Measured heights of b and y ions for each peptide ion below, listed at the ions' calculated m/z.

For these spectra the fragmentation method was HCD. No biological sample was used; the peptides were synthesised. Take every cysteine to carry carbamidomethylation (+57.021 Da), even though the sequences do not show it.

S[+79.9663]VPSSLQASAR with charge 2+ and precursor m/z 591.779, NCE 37
175.119 | 260 = y1; 333.188 | 110 = y3; 404.225 | 250 = y4; 458.746 | 480 = y9^2; 532.284 | 320 = y5; 645.368 | 220 = y6
732.400 | 609 = y7; 819.432 | 999 = y8; 916.485 | 709 = y9

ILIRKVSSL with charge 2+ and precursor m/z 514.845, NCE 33
132.102 | 140 = y1; 219.134 | 300 = y2; 227.175 | 310 = b2; 306.166 | 80 = y3; 345.219 | 20 = y6^2; 362.266 | 100 = b6^2
401.761 | 150 = y7^2; 405.782 | 100 = b7^2; 449.298 | 140 = b8^2; 458.303 | 999 = y8^2; 496.361 | 70 = b4; 533.329 | 40 = y5
624.456 | 210 = b5; 689.430 | 220 = y6; 723.524 | 380 = b6; 802.515 | 769 = y7; 810.556 | 170 = b7; 897.588 | 110 = b8
915.599 | 509 = y8

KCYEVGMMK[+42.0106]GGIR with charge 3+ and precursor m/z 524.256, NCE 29
175.119 | 110 = y1; 286.679 | 160 = y5^2; 289.133 | 10 = b2; 291.123 | 10 = b4^2; 345.224 | 80 = y3; 352.200 | 220 = y6^2
369.168 | 20 = b6^2; 402.246 | 999 = y4; 417.720 | 60 = y7^2; 446.231 | 20 = y8^2; 495.765 | 10 = y9^2; 572.352 | 779 = y5
581.239 | 200 = b4; 680.307 | 110 = b5; 703.392 | 729 = y6; 737.329 | 549 = b6; 834.432 | 140 = y7; 868.369 | 390 = b7
891.454 | 130 = y8; 999.410 | 140 = b8

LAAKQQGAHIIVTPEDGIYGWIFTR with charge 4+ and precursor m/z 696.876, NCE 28
175.119 | 50 = y1; 185.128 | 50 = b2; 256.166 | 20 = b3; 276.167 | 70 = y2; 361.703 | 40 = y5^2; 384.261 | 10 = b4
423.235 | 290 = y3; 453.251 | 40 = b9^2; 471.745 | 130 = y7^2; 509.793 | 90 = b10^2; 536.319 | 300 = y4; 566.335 | 80 = b11^2
577.313 | 60 = b17^3; 615.870 | 140 = b12^2; 640.378 | 20 = b6; 666.393 | 400 = b13^2; 669.362 | 30 = b19^3; 673.023 | 10 = y17^3
688.369 | 20 = b20^3; 696.702 | 70 = y18^3; 722.398 | 310 = y5; 727.359 | 10 = y12^2; 750.395 | 10 = b21^3; 768.436 | 10 = b8
779.420 | 949 = y6; 836.954 | 80 = b16^2; 865.465 | 999 = b17^2; 867.459 | 20 = y23^3; 905.495 | 10 = b9; 922.007 | 330 = b18^2
942.483 | 819 = y7; 1003.539 | 20 = b19^2; 1018.579 | 40 = b10; 1032.050 | 100 = b20^2; 1055.567 | 20 = y8; 1112.589 | 30 = y9
1131.663 | 40 = b11; 1227.616 | 20 = y10; 1230.732 | 60 = b12; 1331.779 | 80 = b13

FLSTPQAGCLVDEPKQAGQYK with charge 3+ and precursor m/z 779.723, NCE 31
147.113 | 80 = y1; 261.160 | 500 = b2; 310.176 | 140 = y2; 348.192 | 90 = b3; 411.727 | 20 = y7^2; 438.235 | 20 = y3
460.253 | 90 = y8^2; 495.256 | 130 = y4; 566.293 | 150 = y5; 582.288 | 30 = y10^2; 631.822 | 50 = y11^2; 688.364 | 60 = y12^2
694.352 | 140 = y6; 768.380 | 70 = y13^2; 796.891 | 210 = y14^2; 822.447 | 40 = y7; 832.409 | 330 = y15^2; 896.438 | 110 = y16^2
919.500 | 500 = y8; 944.965 | 999 = y17^2; 995.489 | 50 = y18^2; 1039.005 | 110 = y19^2; 1048.542 | 190 = y9; 1075.524 | 10 = b10
1095.547 | 10 = y20^2; 1163.569 | 330 = y10; 1262.638 | 190 = y11; 1375.722 | 100 = y12; 1535.752 | 60 = y13; 1592.774 | 120 = y14
1663.811 | 110 = y15